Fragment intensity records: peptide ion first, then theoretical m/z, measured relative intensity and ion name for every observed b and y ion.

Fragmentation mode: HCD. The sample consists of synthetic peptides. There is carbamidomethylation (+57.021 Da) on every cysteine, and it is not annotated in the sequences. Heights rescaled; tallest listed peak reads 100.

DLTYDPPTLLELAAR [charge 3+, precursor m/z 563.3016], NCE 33
[
- 175.119 [17%] [y1]
- 215.642 [1%] [y4^2]
- 229.118 [1%] [b2]
- 246.156 [9%] [y2]
- 317.193 [21%] [y3]
- 336.706 [3%] [y6^2]
- 430.277 [48%] [y4]
- 559.320 [100%] [y5]
- 672.404 [46%] [y6]
- 730.393 [1%] [y13^2]
]

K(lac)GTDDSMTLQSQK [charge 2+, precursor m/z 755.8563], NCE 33
[
- 147.113 [46%] [y1]
- 258.145 [100%] [b2]
- 275.171 [10%] [y2]
- 359.193 [55%] [b3]
- 362.203 [96%] [y3]
- 474.219 [16%] [b4]
- 490.262 [39%] [y4]
- 603.346 [31%] [y5]
- 676.278 [9%] [b6]
- 704.394 [66%] [y6]
- 835.434 [28%] [y7]
- 922.466 [48%] [y8]
- 1037.493 [52%] [y9]
- 1152.520 [53%] [y10]
- 1253.568 [69%] [y11]
- 1310.589 [72%] [y12]
]

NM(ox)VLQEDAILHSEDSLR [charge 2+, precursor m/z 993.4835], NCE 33
[
- 175.119 [47%] [y1]
- 262.086 [100%] [b2]
- 361.154 [52%] [b3]
- 375.235 [42%] [y3]
- 490.262 [17%] [y4]
- 706.337 [20%] [y6]
- 843.396 [41%] [y7]
- 956.480 [44%] [y8]
- 1069.564 [11%] [y9]
- 1140.601 [26%] [y10]
- 1255.628 [31%] [y11]
- 1384.670 [31%] [y12]
- 1496.705 [14%] [b13]
- 1512.729 [29%] [y13]
- 1625.813 [18%] [y14]
]